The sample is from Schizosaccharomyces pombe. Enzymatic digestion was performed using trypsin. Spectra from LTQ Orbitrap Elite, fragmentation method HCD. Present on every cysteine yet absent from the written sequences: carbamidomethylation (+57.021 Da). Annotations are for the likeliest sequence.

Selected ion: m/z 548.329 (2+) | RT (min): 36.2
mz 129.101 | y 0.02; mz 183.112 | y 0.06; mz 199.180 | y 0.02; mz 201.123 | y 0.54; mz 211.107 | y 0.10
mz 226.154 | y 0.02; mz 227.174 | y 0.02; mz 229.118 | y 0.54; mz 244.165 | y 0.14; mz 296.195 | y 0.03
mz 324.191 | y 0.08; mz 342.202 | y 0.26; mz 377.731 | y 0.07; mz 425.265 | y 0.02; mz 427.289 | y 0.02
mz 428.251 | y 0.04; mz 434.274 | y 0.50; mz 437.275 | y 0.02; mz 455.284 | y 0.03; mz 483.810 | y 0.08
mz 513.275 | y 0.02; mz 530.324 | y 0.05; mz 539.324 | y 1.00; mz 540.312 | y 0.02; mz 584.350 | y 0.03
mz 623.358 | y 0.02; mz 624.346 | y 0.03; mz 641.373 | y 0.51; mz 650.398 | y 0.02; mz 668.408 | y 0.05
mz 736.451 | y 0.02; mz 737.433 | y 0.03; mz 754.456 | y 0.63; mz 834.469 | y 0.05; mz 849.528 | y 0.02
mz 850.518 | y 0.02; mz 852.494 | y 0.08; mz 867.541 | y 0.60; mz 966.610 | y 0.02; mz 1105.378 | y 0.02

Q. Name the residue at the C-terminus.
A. Lysine (K).

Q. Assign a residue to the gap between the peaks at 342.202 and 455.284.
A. The interval measures 113.082 and matches leucine or isoleucine (L/I), residue mass 113.084.

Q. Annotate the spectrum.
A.
y2 244.165
y4 428.251
y5 584.350
y6 641.373
y7 754.456
y7++ 377.731
y8 867.541
y8++ 434.274
y9 966.610
y9++ 483.810
b2 229.118
b3 342.202
b4 455.284
b6 668.408
b8 852.494
y1-H2O 129.101
y2-H2O 226.154
y6-H2O 623.358
y6-NH3 624.346
y7-H2O 736.451
y7-NH3 737.433
y8-H2O 849.528
y8-NH3 850.518
y8-H2O++ 425.265
b2-H2O 211.107
b3-H2O 324.191
b4-H2O 437.275
b6-H2O 650.398
a2 201.123
a4 427.289
p-H2O++ 539.324
int(IL-CO) 199.180
int(IL) 227.174

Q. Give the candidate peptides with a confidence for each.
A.
#1 EVILGRPSPK (near certain)

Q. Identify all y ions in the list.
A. y2, y4, y5, y6, y7, y8 and y9.

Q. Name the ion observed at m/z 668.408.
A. The ion b6 accounts for m/z 668.408: the first 6 residues (EVILGR), charge 1+.

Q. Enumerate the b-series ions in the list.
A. b2, b3, b4, b6 and b8.

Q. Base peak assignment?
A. The identity of the m/z 539.324 peak is p-H2O++: the whole peptide after loss of water.